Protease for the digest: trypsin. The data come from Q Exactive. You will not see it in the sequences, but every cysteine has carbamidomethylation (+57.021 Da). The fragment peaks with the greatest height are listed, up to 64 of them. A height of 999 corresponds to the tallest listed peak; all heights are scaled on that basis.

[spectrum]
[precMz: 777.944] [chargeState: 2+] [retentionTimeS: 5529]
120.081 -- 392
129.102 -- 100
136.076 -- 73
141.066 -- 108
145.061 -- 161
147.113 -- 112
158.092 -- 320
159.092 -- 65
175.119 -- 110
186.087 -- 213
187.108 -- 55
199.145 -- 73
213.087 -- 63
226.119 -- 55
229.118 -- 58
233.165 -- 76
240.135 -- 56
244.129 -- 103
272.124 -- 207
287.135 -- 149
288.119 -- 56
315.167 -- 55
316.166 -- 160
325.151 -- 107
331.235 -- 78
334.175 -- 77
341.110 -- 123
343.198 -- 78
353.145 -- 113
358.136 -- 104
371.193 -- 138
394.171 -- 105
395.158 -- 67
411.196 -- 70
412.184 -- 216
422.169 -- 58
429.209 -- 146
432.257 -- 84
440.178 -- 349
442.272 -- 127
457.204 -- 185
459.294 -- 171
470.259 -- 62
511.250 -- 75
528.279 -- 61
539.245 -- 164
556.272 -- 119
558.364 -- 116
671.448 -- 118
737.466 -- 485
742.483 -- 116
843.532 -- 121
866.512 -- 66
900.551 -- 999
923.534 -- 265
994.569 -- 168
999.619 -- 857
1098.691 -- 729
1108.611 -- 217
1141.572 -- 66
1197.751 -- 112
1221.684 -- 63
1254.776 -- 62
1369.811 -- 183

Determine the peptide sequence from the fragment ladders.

The precursor's neutral mass is 1553.873 Da, given m/z 777.944 and charge 2+.

y ladder (C-terminus first), start = water + proton (19.018):
y1 147.113: +128.095 = K
y3 331.235: +184.122 = a gap that fits A + L/I (order open)
y4 459.294: +128.059 = Q
y5 558.364: +99.070 = V
y6 671.448: +113.084 = L/I
y7 742.483: +71.035 = A
y8 843.532: +101.049 = T
y9 900.551: +57.019 = G
y10 999.619: +99.068 = V
y11 1098.691: +99.072 = V
y12 1197.751: +99.060 = V
y13 1254.776: +57.025 = G
y14 1369.811: +115.035 = D
Last y ion to whole peptide (MH+): 185.07 = a gap that fits A + N, or G + Q (order open)

b ladder as read from the N-terminus, with a proton (1.007) as the base:
b2 186.087: +185.080 = a gap that fits A + N, or G + Q (order open)
b4 358.136: +172.049 = a gap that fits D + G (order open)
b5 457.204: +99.068 = V
b6 556.272: +99.068 = V

Sequence with mass gaps: <185.080>DGVVVGTALVQ<184.122>K. I and L are not distinguished.

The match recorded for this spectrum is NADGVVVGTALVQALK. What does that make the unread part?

- NA: calculated 185.080, observed 185.080
- AL: calculated 184.121, observed 184.122
Whole peptide: calculated 1553.878 Da, measured 1553.873.

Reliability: 0.99
Peak annotations: 147.11 y1, 331.24 y3, 459.29 y4, 558.36 y5, 671.45 y6, 742.48 y7, 843.53 y8, 900.55 y9, 999.62 y10, 1098.69 y11, 1197.75 y12, 1254.78 y13, 1369.81 y14, 186.09 b2, 358.14 b4, 457.20 b5, 556.27 b6, 129.10 y1-18, 442.27 y4-17, 341.11 b4-17, 440.18 b5-17, 539.25 b6-17, 158.09 a2, 429.21 a5, 528.28 a6, 199.15 int(VV), 272.12 int(DGV), 343.20 int(GTAL), 371.19 int(DGVV)